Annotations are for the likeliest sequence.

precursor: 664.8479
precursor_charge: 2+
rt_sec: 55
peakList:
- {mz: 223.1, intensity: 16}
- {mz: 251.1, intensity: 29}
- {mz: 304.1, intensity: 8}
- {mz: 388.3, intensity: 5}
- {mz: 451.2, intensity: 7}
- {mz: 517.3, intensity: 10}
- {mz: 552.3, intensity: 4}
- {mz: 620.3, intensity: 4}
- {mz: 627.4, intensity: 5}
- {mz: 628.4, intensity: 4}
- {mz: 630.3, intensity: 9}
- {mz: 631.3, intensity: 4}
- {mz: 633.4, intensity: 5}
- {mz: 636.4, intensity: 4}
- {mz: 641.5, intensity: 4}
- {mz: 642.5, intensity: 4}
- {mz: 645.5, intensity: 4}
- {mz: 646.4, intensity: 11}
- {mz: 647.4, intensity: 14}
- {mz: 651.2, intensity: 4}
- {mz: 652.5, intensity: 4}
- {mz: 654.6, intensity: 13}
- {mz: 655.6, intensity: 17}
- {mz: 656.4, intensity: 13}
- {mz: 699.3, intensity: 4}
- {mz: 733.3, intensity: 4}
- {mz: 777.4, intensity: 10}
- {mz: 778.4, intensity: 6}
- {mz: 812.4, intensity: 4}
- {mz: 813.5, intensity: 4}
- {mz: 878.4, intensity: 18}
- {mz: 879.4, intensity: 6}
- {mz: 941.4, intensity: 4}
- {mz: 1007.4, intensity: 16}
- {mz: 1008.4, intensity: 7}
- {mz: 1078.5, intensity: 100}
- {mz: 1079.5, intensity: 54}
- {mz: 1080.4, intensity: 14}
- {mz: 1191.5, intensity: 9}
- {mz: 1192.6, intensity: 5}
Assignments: 223.1 -> a(2)+, 251.1 -> b(2)+, 304.1 -> b(3)-H2O+, 388.3 -> y(3)+, 451.2 -> b(4)+, 517.3 -> y(4)+, 552.3 -> b(5)+, 630.3 -> y(5)+, 631.3 -> y(5)+ isotope, 655.6 -> p-H2O++, 699.3 -> b(6)+, 777.4 -> y(6)+, 778.4 -> y(6)+ isotope, 812.4 -> b(7)+, 878.4 -> y(7)+, 879.4 -> y(7)+ isotope, 941.4 -> b(8)+, 1007.4 -> y(8)+, 1008.4 -> y(8)+ isotope, 1078.5 -> y(9)+, 1079.5 -> y(9)+ isotope, 1191.5 -> y(10)+, 1192.6 -> y(10)+ isotope
Putative IDs:
1) HIAETFLENVR	99%
Modified residues: none | Calculated monoisotopic mass: 1327.6884 Da | Error: -5.4 ppm | Intensity explained: 75% | Cleavages seen: 8 of 10 | Observed mass: 1327.681 Da | Residues the ladder does not order: N9-R11

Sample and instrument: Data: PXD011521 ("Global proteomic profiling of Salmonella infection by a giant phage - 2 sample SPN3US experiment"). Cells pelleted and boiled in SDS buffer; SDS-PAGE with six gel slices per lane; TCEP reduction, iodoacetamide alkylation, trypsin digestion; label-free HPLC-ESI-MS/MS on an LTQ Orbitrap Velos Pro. The peptides result from digestion with trypsin. Mass spectrometer used: LTQ Orbitrap Velos. MS2 resolution: low (0.5 m/z tolerance).